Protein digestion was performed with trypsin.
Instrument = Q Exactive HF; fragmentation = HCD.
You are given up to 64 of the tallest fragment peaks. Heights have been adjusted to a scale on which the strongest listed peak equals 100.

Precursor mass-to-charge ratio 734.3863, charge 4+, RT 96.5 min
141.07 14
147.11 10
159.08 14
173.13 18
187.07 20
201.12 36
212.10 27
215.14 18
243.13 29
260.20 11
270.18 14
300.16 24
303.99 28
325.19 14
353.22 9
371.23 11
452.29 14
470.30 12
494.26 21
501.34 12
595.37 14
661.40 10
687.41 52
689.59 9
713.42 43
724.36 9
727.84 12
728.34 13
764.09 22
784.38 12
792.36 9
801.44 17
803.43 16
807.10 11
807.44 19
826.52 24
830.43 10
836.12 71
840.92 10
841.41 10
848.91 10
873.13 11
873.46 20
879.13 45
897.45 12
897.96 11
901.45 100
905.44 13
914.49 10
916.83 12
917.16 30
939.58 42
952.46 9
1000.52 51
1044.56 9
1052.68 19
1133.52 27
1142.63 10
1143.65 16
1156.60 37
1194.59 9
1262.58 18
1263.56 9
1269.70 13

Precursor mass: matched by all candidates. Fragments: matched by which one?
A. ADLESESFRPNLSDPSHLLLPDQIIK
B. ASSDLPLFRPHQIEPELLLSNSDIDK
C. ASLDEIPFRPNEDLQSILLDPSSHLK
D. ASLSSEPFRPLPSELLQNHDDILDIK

A: ADLESESFRPNLSDPSHLLLPDQIIK.

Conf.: secure
What each peak is:
y1	147.11
a2	159.08
b2	187.07
y2	260.20
b3	300.16
int PNL	325.19
y8++	470.30
y4	501.34
y10++	595.37
int PSHLLL	661.40
y12++	687.41
y6	713.42
y20+++	764.09
y21+++	807.10
y21+++ M+1	807.44
y7	826.52
y22+++	836.12
y23+++	879.13
y24+++	916.83
y24+++ M+1	917.16
y8	939.58
y9	1052.68